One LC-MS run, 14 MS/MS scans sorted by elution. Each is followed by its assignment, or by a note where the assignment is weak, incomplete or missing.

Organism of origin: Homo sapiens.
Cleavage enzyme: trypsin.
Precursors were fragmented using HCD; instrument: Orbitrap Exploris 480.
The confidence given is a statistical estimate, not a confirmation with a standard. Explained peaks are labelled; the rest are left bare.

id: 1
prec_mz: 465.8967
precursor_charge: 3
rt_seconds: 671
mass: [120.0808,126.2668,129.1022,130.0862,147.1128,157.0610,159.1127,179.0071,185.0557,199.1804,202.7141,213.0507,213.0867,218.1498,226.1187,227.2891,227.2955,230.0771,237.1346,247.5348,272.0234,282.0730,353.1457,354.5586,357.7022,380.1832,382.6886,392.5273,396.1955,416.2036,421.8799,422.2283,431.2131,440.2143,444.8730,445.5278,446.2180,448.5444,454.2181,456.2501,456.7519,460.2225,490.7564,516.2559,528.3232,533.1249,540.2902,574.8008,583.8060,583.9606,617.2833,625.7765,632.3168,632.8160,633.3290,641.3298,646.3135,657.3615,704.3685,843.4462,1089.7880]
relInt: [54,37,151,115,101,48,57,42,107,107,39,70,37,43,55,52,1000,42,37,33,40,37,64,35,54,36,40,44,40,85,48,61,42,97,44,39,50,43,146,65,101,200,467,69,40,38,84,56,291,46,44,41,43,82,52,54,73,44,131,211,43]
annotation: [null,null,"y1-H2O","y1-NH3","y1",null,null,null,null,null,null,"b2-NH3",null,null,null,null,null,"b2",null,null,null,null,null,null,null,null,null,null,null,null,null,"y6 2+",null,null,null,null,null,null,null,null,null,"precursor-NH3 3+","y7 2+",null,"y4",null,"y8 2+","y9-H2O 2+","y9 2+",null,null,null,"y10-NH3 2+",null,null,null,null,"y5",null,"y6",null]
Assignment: DNSVHWERPQK - 0.99
Chemical formula: C60H90N20O19; Backbone bonds with an ion: 7 of 10; From protein: Alpha-2-macroglobulin (A2M, P01023); Protein positions: 1178-1188; Neutral mass: 1394.668 Da

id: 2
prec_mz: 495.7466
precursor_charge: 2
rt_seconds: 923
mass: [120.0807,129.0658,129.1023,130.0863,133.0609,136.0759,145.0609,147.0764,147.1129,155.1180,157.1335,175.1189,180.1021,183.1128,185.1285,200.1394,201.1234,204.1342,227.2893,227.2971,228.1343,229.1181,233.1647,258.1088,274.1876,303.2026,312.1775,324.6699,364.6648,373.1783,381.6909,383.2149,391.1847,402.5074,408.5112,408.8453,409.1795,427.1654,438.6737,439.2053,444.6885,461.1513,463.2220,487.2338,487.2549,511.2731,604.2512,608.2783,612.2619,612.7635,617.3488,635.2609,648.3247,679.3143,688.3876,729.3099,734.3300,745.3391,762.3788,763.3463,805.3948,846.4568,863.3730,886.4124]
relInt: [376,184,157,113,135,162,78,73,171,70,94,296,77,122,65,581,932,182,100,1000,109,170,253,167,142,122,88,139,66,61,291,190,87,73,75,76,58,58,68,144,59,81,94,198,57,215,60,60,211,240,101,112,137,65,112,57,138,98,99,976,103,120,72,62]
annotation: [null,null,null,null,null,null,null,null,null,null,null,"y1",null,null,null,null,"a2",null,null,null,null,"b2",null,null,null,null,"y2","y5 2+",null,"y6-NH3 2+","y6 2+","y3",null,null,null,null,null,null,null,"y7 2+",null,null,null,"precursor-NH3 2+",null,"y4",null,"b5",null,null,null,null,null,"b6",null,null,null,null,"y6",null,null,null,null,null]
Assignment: LDNHQAHR - 0.99
Chemical formula: C40H63N17O13; Backbone bonds with an ion: 7 of 7; From protein: Integrin alpha-8 (ITGA8, P53708); Protein positions: 559-566; Neutral mass: 989.479 Da; Termini: one end was not made by the enzyme

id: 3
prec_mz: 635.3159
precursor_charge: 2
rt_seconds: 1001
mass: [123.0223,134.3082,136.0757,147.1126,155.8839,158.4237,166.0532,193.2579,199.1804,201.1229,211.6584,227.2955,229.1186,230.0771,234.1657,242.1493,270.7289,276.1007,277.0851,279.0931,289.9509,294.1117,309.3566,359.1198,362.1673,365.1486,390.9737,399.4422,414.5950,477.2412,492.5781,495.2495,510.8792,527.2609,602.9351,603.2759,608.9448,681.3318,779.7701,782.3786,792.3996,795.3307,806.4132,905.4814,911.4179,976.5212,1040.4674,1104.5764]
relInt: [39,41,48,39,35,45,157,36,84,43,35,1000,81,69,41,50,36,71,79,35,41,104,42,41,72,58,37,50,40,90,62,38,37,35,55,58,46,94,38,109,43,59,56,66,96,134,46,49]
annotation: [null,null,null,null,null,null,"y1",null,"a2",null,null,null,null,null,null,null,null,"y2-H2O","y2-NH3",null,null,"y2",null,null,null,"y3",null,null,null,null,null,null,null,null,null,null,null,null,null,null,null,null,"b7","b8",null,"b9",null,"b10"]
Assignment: ILEAHQNVAQM(+15.99) - 0.75
Neutral mass: 1268.617 Da

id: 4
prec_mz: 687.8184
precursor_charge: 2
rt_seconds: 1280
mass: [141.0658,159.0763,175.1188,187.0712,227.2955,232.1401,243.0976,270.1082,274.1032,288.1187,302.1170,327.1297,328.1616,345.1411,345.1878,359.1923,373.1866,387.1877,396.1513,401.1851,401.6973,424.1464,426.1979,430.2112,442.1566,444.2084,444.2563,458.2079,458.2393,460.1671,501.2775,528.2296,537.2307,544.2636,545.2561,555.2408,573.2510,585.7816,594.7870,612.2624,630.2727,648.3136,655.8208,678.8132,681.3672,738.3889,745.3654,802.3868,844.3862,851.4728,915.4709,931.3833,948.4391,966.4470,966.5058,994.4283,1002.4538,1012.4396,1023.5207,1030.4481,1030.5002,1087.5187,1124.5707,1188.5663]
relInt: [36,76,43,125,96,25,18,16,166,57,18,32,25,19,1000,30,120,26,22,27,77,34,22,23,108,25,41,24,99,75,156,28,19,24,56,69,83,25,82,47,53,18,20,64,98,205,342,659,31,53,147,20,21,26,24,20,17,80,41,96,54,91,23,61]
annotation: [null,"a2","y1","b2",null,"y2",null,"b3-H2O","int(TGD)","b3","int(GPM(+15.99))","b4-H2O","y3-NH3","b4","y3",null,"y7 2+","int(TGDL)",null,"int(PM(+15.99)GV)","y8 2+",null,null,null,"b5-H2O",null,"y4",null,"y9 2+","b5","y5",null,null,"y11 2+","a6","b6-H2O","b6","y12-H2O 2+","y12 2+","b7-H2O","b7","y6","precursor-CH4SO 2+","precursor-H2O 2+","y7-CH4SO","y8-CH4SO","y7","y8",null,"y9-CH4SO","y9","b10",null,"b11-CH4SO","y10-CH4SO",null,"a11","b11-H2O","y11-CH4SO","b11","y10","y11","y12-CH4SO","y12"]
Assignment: GETGDLGPM(+15.99)GVP(+15.99)GR - 0.90
Chemical formula: C55H91N17O22S; Backbone bonds with an ion: 12 of 13; From protein: Collagen alpha-3(VI) chain (COL6A3, P12111); Protein positions: 2171-2184; Neutral mass: 1373.622 Da

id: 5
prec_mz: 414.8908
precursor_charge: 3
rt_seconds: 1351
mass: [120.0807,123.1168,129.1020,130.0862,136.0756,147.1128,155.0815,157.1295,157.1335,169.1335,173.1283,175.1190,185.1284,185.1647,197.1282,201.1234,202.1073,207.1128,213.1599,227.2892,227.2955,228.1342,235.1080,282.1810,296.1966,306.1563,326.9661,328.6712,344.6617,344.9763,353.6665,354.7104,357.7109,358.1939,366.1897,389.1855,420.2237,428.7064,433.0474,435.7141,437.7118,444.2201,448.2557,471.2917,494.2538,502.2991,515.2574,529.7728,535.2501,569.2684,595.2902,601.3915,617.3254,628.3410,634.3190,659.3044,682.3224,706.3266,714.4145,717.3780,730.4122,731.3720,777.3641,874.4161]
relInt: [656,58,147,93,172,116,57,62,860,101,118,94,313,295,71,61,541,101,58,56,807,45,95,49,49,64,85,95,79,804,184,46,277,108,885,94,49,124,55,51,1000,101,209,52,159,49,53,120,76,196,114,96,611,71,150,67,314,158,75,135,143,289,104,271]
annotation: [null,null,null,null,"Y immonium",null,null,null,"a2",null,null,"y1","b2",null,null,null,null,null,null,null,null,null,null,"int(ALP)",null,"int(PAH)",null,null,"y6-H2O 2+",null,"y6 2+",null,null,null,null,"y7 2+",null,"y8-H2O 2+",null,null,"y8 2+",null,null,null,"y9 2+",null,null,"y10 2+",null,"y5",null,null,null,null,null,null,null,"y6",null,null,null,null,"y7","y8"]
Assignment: ALALPAHSYSGR - 0.99
Chemical formula: C55H87N17O16; Backbone bonds with an ion: 7 of 11; From protein: Vitronectin (VTN, P04004); Protein positions: 257-268; Neutral mass: 1241.651 Da; Termini: one end was not made by the enzyme

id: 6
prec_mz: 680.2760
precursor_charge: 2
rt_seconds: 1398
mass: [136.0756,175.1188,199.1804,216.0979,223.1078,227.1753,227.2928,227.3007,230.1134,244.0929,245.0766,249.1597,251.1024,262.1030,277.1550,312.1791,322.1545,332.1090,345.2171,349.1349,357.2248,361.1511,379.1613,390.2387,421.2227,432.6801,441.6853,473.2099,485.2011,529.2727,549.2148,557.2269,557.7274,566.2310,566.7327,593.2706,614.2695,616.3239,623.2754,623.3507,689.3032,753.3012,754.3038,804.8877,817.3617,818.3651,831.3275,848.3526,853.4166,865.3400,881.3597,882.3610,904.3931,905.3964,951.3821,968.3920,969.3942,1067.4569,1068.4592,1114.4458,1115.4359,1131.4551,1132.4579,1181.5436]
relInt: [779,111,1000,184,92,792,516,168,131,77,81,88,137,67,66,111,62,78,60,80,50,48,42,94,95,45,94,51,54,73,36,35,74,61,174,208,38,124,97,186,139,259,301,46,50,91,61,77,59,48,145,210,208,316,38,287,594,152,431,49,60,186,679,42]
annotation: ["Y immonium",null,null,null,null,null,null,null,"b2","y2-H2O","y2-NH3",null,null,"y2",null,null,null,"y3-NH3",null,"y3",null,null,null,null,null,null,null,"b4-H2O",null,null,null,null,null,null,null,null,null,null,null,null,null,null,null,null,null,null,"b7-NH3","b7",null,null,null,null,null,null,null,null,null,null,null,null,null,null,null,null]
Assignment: TQFNNNEYSQD - 0.80
Neutral mass: 1358.537 Da

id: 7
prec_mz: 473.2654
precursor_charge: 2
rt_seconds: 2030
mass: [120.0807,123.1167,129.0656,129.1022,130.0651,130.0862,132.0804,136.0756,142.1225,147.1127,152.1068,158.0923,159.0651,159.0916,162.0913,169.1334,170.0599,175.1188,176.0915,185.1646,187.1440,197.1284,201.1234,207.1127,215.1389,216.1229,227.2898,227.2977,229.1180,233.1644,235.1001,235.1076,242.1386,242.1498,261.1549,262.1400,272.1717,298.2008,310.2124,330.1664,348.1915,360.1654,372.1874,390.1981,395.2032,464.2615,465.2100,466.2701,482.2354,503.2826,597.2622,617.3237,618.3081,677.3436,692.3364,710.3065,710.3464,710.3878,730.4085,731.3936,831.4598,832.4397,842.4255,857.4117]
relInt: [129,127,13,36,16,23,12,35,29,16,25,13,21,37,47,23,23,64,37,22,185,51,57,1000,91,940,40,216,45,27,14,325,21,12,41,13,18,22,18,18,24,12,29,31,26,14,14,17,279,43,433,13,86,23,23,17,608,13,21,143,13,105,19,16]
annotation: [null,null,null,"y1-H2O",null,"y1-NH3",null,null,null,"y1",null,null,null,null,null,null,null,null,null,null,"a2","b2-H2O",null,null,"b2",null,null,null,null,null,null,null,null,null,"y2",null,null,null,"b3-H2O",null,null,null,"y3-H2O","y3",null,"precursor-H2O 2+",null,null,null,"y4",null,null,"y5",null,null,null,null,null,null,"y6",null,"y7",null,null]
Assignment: LTLDIQ(+0.98)NK - 0.45; alternatively LTLDIQN(+0.98)K - 0.40
From protein: Apolipoprotein B-100 (APOB, P04114); Protein positions: 1092-1099; Neutral mass: 944.516 Da

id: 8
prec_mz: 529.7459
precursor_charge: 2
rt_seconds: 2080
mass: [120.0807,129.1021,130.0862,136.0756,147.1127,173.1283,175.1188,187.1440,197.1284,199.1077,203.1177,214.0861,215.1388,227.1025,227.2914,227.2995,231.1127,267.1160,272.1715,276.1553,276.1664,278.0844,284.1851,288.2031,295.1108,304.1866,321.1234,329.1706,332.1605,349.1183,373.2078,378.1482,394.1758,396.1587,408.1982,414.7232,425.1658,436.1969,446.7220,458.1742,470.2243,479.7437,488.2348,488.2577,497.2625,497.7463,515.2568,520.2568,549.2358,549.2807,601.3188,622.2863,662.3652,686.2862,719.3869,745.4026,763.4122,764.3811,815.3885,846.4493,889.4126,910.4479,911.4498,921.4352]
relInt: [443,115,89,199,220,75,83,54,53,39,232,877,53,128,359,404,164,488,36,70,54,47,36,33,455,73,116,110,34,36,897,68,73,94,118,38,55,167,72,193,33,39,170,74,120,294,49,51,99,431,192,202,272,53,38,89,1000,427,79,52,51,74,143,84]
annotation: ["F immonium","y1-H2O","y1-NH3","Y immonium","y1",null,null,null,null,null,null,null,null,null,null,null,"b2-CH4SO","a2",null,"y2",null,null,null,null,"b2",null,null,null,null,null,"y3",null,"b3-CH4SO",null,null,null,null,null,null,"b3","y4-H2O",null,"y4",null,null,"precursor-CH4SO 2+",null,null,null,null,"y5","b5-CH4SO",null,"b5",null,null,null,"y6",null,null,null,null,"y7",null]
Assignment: M(+15.99)FYIDPEK - 0.99
Chemical formula: C49H71N9O15S; Backbone bonds with an ion: 7 of 7; From protein: Cadherin-13 (CDH13, P55290); Protein positions: 298-305; Neutral mass: 1057.477 Da; Termini: one end was not made by the enzyme

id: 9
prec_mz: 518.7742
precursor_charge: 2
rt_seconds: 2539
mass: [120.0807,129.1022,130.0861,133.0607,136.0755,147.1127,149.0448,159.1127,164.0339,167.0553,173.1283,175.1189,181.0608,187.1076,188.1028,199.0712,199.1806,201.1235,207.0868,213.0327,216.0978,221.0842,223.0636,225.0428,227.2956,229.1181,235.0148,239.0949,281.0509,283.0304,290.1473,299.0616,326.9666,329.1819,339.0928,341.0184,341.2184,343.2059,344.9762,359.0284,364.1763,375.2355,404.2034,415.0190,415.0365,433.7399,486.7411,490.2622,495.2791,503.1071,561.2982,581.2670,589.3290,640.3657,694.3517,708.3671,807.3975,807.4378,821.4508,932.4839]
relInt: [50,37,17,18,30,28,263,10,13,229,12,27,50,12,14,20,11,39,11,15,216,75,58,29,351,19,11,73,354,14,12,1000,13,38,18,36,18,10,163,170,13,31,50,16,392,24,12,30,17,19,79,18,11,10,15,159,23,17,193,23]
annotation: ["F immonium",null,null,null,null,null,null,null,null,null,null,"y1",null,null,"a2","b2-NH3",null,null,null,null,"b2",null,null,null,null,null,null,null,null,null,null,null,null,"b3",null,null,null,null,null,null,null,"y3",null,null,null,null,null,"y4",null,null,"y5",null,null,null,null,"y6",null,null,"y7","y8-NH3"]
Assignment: SQLFADLSR - 0.99
Chemical formula: C45H73N13O15; Backbone bonds with an ion: 6 of 8; Neutral mass: 1035.534 Da; Termini: one end was not made by the enzyme

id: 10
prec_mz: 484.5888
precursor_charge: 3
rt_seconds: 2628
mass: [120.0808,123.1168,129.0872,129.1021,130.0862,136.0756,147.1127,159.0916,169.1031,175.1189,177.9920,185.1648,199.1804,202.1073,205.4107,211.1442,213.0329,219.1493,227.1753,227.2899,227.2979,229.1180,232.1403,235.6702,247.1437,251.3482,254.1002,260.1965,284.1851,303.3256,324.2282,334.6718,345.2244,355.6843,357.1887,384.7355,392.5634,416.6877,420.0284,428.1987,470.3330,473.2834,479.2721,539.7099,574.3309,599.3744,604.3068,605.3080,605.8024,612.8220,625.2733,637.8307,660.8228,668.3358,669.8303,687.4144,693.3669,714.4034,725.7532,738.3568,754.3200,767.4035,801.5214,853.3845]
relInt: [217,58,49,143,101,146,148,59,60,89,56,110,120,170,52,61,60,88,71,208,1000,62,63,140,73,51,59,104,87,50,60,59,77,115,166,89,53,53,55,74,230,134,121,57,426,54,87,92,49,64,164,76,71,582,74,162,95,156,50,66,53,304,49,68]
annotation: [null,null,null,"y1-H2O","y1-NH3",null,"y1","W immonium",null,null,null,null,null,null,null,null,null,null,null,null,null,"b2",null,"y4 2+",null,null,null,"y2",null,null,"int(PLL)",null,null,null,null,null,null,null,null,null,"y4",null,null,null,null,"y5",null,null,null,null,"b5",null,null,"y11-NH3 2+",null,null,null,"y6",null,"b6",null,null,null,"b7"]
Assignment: VEHW(+15.99)GLDEPLLK - 0.65; alternatively VEH(+15.99)WGLDEPLLK - 0.10
Neutral mass: 1450.745 Da

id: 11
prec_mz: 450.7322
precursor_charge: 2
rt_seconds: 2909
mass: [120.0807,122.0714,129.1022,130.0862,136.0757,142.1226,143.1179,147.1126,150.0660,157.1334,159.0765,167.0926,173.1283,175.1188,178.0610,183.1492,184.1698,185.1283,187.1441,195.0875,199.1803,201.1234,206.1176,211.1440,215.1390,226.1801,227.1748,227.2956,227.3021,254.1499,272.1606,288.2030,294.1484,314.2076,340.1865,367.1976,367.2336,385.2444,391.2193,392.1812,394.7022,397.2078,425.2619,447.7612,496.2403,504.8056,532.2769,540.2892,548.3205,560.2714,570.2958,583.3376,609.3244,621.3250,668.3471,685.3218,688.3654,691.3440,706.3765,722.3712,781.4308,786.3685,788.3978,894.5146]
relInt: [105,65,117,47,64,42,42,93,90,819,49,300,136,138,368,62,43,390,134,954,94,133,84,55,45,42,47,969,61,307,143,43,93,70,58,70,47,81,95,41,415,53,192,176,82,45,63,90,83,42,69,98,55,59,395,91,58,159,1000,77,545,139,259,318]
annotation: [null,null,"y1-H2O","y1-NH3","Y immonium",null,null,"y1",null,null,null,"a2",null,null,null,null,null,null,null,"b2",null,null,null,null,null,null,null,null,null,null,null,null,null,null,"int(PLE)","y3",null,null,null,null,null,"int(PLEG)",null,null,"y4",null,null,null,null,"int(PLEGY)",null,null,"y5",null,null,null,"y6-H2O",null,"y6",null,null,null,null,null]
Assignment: GHPLEGYK - 0.99
Chemical formula: C41H61N11O12; Backbone bonds with an ion: 5 of 7; From protein: Collagen alpha-1(VI) chain (COL6A1, P12109); Protein positions: 159-166; Neutral mass: 899.450 Da; Termini: one end was not made by the enzyme

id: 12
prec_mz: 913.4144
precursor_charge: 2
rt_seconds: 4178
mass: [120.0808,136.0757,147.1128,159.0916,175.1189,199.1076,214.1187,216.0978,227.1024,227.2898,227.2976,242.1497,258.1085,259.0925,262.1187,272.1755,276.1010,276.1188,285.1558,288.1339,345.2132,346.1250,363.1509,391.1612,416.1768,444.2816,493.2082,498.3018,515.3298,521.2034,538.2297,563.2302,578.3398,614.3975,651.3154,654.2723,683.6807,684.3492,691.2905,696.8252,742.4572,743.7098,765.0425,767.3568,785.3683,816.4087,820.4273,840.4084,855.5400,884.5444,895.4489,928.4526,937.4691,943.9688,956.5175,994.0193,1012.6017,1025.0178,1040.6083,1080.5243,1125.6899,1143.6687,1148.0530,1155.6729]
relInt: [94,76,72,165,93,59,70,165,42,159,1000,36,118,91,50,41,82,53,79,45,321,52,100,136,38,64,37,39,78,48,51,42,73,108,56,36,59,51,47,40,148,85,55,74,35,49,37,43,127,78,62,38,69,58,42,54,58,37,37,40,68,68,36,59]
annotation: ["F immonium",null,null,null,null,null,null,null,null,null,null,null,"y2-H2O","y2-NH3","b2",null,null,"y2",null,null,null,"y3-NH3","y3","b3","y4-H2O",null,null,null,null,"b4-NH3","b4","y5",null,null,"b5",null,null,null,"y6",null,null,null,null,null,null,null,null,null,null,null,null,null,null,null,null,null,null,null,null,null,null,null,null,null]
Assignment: FNEFIQNELQEASQE - 0.99
Chemical formula: C79H116N20O30; Backbone bonds with an ion: 8 of 14; From protein: Apolipoprotein B-100 (APOB, P04114); Protein positions: 4359-4373; Neutral mass: 1824.814 Da; Termini: one end was not made by the enzyme

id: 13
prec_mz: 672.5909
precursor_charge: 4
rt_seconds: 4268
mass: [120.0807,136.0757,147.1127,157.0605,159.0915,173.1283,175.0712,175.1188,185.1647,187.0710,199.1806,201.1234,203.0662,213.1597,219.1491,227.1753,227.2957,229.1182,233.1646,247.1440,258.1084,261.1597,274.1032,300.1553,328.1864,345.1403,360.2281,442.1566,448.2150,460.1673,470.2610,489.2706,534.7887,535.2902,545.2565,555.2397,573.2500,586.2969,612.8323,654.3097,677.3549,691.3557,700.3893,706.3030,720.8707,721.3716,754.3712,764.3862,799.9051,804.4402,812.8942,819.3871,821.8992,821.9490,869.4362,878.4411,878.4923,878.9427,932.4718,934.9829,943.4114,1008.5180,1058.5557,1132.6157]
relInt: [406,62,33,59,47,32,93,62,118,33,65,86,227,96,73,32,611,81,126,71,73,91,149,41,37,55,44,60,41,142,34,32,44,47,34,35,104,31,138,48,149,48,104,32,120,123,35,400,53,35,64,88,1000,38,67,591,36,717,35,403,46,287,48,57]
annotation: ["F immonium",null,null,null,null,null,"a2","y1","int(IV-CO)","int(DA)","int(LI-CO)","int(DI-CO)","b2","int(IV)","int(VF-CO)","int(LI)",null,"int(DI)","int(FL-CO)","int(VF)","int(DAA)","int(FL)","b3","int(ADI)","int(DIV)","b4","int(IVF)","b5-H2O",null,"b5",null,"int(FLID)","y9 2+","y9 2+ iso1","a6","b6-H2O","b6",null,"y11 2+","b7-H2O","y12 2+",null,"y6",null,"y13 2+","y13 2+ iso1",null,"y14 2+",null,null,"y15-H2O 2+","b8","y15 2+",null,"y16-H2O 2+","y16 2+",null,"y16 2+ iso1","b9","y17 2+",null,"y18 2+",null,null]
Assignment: SDAADIVFLIDSSEGVRPDGFAHIR - 0.99
Chemical formula: C118H183N33O39; Backbone bonds with an ion: 16 of 24; From protein: Collagen alpha-3(VI) chain (COL6A3, P12111); Protein positions: 1432-1456; Neutral mass: 2686.334 Da; Termini: one end was not made by the enzyme

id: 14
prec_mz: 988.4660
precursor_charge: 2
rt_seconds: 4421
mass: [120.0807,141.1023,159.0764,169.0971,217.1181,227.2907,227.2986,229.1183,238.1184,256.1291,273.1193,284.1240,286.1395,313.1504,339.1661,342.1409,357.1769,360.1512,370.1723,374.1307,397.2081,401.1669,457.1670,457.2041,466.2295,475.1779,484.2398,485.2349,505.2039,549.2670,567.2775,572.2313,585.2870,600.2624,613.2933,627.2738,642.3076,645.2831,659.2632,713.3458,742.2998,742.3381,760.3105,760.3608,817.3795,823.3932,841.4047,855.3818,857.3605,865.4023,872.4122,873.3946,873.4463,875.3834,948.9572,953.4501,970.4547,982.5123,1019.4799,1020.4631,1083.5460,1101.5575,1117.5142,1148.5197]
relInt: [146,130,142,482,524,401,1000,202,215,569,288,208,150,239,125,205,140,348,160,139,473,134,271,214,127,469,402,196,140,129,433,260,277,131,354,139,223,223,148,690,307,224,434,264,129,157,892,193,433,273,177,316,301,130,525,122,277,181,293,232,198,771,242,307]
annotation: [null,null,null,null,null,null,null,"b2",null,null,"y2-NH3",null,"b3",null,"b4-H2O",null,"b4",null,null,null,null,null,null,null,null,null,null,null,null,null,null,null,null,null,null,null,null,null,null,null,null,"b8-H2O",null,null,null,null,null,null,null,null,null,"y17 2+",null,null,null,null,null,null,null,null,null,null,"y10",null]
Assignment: IDGATQSSPAEPKSEDADR picked at isotope +2 - 0.40
Neutral mass: 1974.917 Da (M+2 peak)